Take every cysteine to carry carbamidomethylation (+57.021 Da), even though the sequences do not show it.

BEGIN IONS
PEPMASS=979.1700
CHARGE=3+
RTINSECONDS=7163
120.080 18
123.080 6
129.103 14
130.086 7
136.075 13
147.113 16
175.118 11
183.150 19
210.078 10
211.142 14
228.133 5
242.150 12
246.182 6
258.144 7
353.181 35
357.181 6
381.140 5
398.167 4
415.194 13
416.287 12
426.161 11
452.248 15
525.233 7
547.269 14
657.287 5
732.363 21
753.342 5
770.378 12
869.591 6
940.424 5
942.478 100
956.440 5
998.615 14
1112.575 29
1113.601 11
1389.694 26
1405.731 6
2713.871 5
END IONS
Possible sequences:
#1 NGDGVVDIGELQQGLQSLGIPLGQAAEEK: 0.90
Mods: none
Theoretical neutral mass: 2934.4934 Da
Precursor error: -1.8 ppm
Share of listed intensity explained: 50%
Bond coverage: 8 of 28
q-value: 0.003
From protein: Mitochondrial adenyl nucleotide antiporter SLC25A24 (Slc25a24, B1WC67)
Residues: 34-62
Species: Rattus norvegicus
Residues whose order the peaks leave open: N1-D7, G9-E10, L11-L18, G19-I20, P21-L22, G23-Q24, A25-E28
Peak labels:
y1: 147.113
y5: 547.269
y7: 732.363
y9: 942.478
y11: 1112.575
b7: 657.287
b8: 770.378
b10: 956.440
y1-18: 129.103
y1-17: 130.086
y2-18: 258.144
b5-17: 426.161
b6-17: 525.233
b8-17: 753.342
LQ internal: 242.150

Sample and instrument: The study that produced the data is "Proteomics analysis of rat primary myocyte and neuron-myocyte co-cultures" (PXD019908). The material is from Rattus norvegicus. Experimental condition: material: neonatal cardiomyocyte and sympathetic neuron co-culture cells; treatment: co-culture with sympathetic stellate neurons. Digestion was done with trypsin. For these measurements the instrument was Q Exactive.